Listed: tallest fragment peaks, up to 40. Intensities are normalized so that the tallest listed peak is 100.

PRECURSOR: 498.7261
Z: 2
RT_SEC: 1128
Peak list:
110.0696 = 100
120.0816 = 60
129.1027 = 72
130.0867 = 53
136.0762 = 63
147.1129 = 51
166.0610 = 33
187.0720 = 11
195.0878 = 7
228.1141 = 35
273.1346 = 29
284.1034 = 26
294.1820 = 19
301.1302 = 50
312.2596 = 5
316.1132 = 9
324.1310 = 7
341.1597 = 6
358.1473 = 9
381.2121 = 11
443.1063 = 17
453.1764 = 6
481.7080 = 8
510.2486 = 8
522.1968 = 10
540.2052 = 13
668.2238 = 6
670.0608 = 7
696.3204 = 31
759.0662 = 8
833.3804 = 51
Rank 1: YHGEESFK
Probability: 99%
Alternative assignments: none close
PTMs: none
Calculated monoisotopic mass: 995.4349 Da
Precursor error: +2.8 ppm
Backbone bonds with an ion: 6 of 7
Source protein: Aldehyde dehydrogenase (ywdH, A0A0B7GU60)
Residues whose order the peaks leave open: none
Peak identities: {"immonium H": 110.0696, "immonium F": 120.0816, "y1-H2O": 129.1027, "y1-NH3": 130.0867, "immonium Y": 136.0762, "y1": 147.1129, "int GE": 187.0720, "int HG": 195.0878, "a2": 273.1346, "y2": 294.1820, "b2": 301.1302, "int GEE": 316.1132, "int HGE": 324.1310, "b3": 358.1473, "y3": 381.2121, "int HGEE": 453.1764, "y6": 696.3204, "y7": 833.3804}

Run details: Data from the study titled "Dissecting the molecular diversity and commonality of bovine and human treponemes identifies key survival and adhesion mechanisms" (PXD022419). Sample details: material: cell pellet. Digested with trypsin. Instrument | Q Exactive.